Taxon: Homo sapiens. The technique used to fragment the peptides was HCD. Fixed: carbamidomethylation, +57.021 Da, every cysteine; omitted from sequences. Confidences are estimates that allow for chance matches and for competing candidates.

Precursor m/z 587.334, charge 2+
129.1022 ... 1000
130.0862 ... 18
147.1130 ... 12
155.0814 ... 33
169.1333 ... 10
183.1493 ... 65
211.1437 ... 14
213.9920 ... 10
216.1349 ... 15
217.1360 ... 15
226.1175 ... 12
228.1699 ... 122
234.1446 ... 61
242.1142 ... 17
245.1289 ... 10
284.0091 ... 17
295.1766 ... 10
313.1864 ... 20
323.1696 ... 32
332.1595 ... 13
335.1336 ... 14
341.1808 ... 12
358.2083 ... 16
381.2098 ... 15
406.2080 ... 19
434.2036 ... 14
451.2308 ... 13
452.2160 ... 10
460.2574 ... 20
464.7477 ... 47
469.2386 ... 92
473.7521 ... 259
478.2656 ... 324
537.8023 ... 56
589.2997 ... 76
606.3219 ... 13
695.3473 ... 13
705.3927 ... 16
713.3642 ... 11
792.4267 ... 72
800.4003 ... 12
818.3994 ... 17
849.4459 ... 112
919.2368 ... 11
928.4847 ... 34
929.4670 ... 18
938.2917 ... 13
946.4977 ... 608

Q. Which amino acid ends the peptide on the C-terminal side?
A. It is lysine (K).

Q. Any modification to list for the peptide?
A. No modification to report.

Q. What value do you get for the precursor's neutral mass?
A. Neutral mass: 1172.653 Da; formula: (m/z − 1.00728) × 2.

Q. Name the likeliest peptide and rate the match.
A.
1) VKPGSVQPFSK | 0.99

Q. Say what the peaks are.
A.
129.1022,y1-H2O
130.0862,y1-NH3
147.1130,y1
155.0814,internal PG
211.1437,b2-NH3
216.1349,y2-H2O
226.1175,internal QP
228.1699,b2
234.1446,y2
242.1142,internal PGS
245.1289,internal PF
332.1595,internal PFS
341.1808,internal PGSV
381.2098,y3
460.2574,y4-H2O
464.7477,y9-H2O²⁺
469.2386,internal PGSVQ
473.7521,y9²⁺
478.2656,y4
537.8023,y10²⁺
589.2997,y5-NH3
606.3219,y5
705.3927,y6
792.4267,y7
849.4459,y8
928.4847,y9-H2O
929.4670,y9-NH3
946.4977,y9